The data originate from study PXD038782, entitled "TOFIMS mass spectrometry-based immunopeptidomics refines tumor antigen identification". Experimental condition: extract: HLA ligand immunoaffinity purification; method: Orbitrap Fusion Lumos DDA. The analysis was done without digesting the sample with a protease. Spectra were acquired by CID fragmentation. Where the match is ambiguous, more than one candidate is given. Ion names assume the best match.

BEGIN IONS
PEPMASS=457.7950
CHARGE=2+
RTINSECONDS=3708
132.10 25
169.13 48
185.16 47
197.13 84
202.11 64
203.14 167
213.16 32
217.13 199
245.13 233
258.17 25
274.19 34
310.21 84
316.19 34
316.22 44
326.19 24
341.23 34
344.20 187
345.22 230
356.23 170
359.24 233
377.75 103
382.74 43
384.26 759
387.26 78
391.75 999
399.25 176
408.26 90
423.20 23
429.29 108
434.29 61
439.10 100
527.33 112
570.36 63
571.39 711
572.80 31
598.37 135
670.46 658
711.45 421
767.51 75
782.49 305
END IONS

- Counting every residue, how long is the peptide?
  The peptide is 8 residues long.

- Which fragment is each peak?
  {"y2+ +RV": 274.19, "y3+ +A": 345.22, "y5+ +IL": 571.39, "y6+ +V": 670.46, "y7+ +P": 767.51, "y7++": 384.26, "b2+ +FP": 245.13, "b3+ +V": 344.20, "b5+ +IL": 570.36, "b7++ +AR": 399.25, "b3-H2O+": 326.19, "a2+": 217.13, "int PV-CO": 169.13, "int VI-CO": 185.16, "int PV": 197.13, "int VI": 213.16, "int PVI": 310.21, "int LAR": 341.23}

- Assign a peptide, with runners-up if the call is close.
  FPVILARV
Conf.: 99%
Probably co-isolated: RSLGLALAL (2+, m/z 457.30): y1+ 132.10, y2+ 203.14, y3+ 316.22, y4+ 387.26, b5+ 527.33, b6+ 598.37, b7+ 711.45, b8+ 782.49